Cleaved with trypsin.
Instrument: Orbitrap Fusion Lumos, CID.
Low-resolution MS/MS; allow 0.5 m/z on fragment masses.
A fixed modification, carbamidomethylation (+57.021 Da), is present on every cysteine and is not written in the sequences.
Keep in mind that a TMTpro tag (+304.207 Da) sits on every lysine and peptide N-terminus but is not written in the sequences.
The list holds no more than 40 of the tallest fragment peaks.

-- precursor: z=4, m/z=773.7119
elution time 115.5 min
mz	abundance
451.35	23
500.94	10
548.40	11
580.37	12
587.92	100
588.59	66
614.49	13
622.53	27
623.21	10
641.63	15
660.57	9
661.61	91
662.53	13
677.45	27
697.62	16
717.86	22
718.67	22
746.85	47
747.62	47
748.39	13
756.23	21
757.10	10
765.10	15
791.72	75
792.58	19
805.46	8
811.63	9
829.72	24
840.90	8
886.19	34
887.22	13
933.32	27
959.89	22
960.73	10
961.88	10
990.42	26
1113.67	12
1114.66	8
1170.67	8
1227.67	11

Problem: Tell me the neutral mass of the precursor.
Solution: 3090.818 Da; that is (m/z − 1.00728) times 4.

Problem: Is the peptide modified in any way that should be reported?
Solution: Negative.

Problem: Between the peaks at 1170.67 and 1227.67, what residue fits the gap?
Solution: The interval measures 57.00 and matches glycine (G), residue mass 57.02.

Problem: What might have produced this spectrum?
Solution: CPVPELLGGPSVFIFPPKPK (confident, 99%)

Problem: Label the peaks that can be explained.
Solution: 451.35 y1, 548.40 y2, 587.92 y5^2, 622.53 y11^3, 641.63 y12^3, 660.57 y13^3, 661.61 y6^2 or b3, 697.62 b11-18^2, 746.85 b12-18^2, 756.23 b12^2, 791.72 y8^2, 829.72 b13^2, 886.19 b14^2, 933.32 y11^2, 959.89 b15^2, 961.88 y12^2, 990.42 y13^2, 1113.67 b7, 1114.66 b7 13C, 1170.67 b8, 1227.67 b9

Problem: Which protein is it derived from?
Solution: Ig gamma-2B chain C region (Igh-1a, P20761), residues 115 to 134 (shared; other genes: 1).

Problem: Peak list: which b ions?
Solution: b7, b8, b9, b12, b13, b14 and b15.